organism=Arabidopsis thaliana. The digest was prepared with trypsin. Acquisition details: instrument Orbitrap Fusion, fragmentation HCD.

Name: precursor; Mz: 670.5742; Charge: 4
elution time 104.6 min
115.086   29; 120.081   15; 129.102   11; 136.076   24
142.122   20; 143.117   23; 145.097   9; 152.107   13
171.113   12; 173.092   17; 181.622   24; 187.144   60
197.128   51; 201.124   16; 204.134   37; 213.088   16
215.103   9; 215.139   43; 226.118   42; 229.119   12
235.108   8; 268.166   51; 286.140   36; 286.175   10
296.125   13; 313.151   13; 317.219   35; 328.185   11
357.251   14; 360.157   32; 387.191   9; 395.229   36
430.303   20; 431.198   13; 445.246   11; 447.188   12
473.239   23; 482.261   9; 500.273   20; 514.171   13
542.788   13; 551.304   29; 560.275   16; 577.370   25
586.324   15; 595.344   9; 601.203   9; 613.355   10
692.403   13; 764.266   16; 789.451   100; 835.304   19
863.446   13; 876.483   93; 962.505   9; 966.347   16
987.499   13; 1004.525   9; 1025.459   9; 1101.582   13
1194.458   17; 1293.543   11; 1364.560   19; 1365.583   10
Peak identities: y2 at 204.134, y3 at 317.219, y4 at 430.303, y5 at 577.370, y6 at 692.403, y7 at 789.451, y7^2+ at 395.229, y8 at 876.483, y10 at 1101.582, y10^2+ at 551.304, b2 at 215.139, b3 at 286.175, b5 at 500.273, b6 at 613.355, y1-H2O at 129.102, y10-NH3^2+ at 542.788, y18-NH3^2+ at 1025.459, b2-H2O at 197.128, b3-H2O at 268.166, b5-H2O at 482.261, b6-H2O at 595.344, a2 at 187.144, int AV-CO at 143.117, int TA-CO at 145.097, int AV at 171.113, int TA at 173.092, int DL-CO at 201.124, int PD at 213.088, int VD at 215.103, int PQ at 226.118, int DL at 229.119, int AY at 235.108, int AVD at 286.140, int PQS at 313.151, int VDL at 328.185, int DLM at 360.157, int DLMA at 431.198, int SPDF at 447.188, int PDFL at 473.239, int HM[Oxidation]DN at 514.171, int PDFLL at 586.324, imm. F at 120.081, imm. Y at 136.076
Best candidate: LTAVDLMAYSHM[Oxidation]DNPQSPDFLLGK - tentative, 60%; or LTAVDLM[Oxidation]AYSHMDNPQSPDFLLGK - doubtful, 35%